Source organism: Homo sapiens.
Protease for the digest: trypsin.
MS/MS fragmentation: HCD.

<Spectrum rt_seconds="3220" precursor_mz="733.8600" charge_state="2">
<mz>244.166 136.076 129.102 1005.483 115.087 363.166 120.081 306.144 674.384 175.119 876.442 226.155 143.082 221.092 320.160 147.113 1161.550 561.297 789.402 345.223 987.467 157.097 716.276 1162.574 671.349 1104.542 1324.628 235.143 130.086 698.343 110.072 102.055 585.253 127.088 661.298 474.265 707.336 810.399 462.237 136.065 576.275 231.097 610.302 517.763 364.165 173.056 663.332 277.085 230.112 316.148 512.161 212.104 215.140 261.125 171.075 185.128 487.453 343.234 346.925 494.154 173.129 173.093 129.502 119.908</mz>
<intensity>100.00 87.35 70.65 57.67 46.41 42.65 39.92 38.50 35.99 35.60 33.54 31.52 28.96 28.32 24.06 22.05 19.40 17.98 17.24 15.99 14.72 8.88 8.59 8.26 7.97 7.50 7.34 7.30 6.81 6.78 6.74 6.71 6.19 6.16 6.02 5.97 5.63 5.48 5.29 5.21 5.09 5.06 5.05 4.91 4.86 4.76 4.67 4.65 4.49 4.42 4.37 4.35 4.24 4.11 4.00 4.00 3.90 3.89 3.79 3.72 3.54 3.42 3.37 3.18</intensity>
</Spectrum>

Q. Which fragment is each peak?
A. 175.119 (y1 +R) | 345.223 (y3 +VA) | 474.265 (y4 +E) | 561.297 (y5 +S) | 674.384 (y6 +L) | 789.402 (y7 +D) | 876.442 (y8 +S) | 1005.483 (y9 +E) | 1104.542 (y10 +V) | 1324.628 (y12 +YG) | 143.082 (b1 +(carb)-V) | 306.144 (b2 +Y) | 363.166 (b3 +G) | 462.237 (b4 +V) | 987.467 (y9-H2O) | 115.087 (a1) | 129.102 (internal-GV-CO) | 157.097 (internal-GV) | 221.092 (internal-YG) | 316.148 (internal-VES) | 320.160 (internal-YGV) | 102.055 (imm(E)) | 136.076 (imm(Y))

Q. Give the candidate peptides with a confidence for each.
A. (carb)-VYGVESDLSEVAR
Posterior probability: 99%